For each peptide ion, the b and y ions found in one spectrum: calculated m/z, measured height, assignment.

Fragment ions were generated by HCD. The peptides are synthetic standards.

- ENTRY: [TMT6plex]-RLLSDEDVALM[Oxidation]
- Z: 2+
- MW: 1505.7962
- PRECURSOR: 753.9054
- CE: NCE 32
mass/charge	RA	assignment
166.053	390	y1
279.137	250	y2
350.174	40	y3
386.271	20	b1
407.753	170	b5++
472.274	50	b6++
529.788	1000	b7++
579.322	400	b8++
612.439	30	b3
614.840	850	b9++
671.382	240	b10++
814.498	160	b5
943.541	30	b6
1058.568	470	b7
1157.636	160	b8
1228.673	360	b9
1341.758	90	b10

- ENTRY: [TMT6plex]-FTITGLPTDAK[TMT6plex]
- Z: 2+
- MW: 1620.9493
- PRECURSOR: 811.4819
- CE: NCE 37
mass/charge	RA	assignment
376.276	250	y1
377.239	420	b1
380.724	20	y5++
447.313	1000	y2
478.286	560	b2
562.340	120	y3
591.370	280	b3
663.387	50	y4
692.418	230	b4
749.440	540	b5
760.440	900	y5
862.524	380	b6
873.524	70	y6
930.546	160	y7
1031.593	170	y8
1060.624	10	b8
1144.677	50	y9
1175.651	110	b9
1245.725	60	y10

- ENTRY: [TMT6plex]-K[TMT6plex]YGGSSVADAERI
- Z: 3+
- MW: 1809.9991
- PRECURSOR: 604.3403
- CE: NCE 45
mass/charge	RA	assignment
132.102	40	y1
288.203	200	y2
294.218	160	b1++
375.749	100	b2++
404.260	110	b3++
432.771	130	b4++
476.287	220	b5++
488.283	750	y4
519.803	750	b6++
569.337	440	b7++
587.428	70	b1
603.310	70	y5
604.856	180	b8++
662.369	1000	b9++
674.347	80	y6
697.888	80	b10++
762.409	80	b11++
773.415	70	y7
860.447	30	y8
1038.598	40	b6
1061.522	70	y11
1224.585	60	y12